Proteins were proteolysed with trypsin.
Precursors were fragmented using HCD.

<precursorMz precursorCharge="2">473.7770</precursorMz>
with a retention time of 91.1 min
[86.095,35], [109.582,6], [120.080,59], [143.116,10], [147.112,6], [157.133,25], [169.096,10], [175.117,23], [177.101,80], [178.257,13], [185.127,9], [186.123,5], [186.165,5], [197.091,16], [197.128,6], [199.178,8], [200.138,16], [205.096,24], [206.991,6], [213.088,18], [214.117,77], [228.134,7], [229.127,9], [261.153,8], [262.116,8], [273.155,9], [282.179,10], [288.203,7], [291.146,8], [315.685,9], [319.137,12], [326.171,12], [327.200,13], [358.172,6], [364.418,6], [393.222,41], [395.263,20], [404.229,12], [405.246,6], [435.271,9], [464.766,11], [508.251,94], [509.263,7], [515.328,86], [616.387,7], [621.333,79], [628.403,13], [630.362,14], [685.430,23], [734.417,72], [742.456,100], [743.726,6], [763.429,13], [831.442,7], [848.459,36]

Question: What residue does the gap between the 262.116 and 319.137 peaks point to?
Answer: gap=57.021; residue=glycine (G); residue mass=57.021

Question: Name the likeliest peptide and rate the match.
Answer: GFGGIGGILR (confidence 0.99)

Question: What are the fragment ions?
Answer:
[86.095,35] immonium L/I, [109.582,6] none, [120.080,59] immonium F, [143.116,10] none, [147.112,6] none, [157.133,25] none, [169.096,10] none, [175.117,23] y1, [177.101,80] a2, [178.257,13] none, [185.127,9] none, [186.123,5] none, [186.165,5] none, [197.091,16] none, [197.128,6] none, [199.178,8] none, [200.138,16] none, [205.096,24] b2, [206.991,6] none, [213.088,18] none, [214.117,77] none, [228.134,7] internal GGI, [229.127,9] none, [261.153,8] none, [262.116,8] b3, [273.155,9] none, [282.179,10] none, [288.203,7] y2, [291.146,8] none, [315.685,9] none, [319.137,12] b4, [326.171,12] none, [327.200,13] none, [358.172,6] none, [364.418,6] none, [393.222,41] none, [395.263,20] none, [404.229,12] none, [405.246,6] none, [435.271,9] none, [464.766,11] parent-H2O²⁺, [508.251,94] none, [509.263,7] none, [515.328,86] y5, [616.387,7] none, [621.333,79] none, [628.403,13] y6, [630.362,14] none, [685.430,23] y7, [734.417,72] none, [742.456,100] y8, [743.726,6] none, [763.429,13] none, [831.442,7] none, [848.459,36] none
Further peaks fit a co-eluting peptide: VNLIDFAR (2+), giving b2 214.117, b3 327.200, y3 393.222, y4 508.251, y5 621.333, y6 734.417, y7 848.459